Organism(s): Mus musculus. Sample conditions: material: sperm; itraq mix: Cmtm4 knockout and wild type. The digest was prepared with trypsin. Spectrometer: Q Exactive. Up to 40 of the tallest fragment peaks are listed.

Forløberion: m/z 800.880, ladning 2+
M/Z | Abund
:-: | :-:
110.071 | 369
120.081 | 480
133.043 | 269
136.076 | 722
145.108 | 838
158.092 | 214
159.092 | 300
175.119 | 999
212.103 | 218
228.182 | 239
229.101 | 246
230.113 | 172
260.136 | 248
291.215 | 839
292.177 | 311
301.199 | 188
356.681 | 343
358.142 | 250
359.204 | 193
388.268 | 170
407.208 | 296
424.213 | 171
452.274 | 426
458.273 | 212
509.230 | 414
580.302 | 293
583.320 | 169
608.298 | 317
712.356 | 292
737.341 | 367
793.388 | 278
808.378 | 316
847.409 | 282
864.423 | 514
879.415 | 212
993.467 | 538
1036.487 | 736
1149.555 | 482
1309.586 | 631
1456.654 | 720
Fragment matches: 175.119: y1+ +R, 407.208: y3+ +MT, 793.388: y7+, 864.423: y8+ +A, 993.467: y9+ +E, 1149.555: y11+ +GV, 1309.586: y12+ +C[+57.0215], 292.177: b1+ +[+144.1021]-F, 509.230: b3+ +C[+57.0215]G, 608.298: b4+ +V, 737.341: b5+ +E, 808.378: b6+ +A, 879.415: b7+ +A, 158.092: y1-NH3+, 424.213: a2+, 580.302: a4+, 120.081: imm F, 133.043: imm C(cam), 145.108: intact tag
Likeliest peptide: [+144.1021]-FC[+57.0215]GVEAAVSEMTR - 99%
Modifications: an iTRAQ 4-plex tag on the N-terminus and carbamidomethylation on C2; Molecular formula: C64[13C]3H109N18[15N]O22S2; Cleavages seen: 9 of 12; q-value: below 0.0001; Protein match: Phosphoserine phosphatase (Psph, Q99LS3); Location: 37-49; Protein's organism: Mus musculus; Measured neutral mass: 1599.745 Da; Order not fixed by the main ion series: V8-E10, M11-T12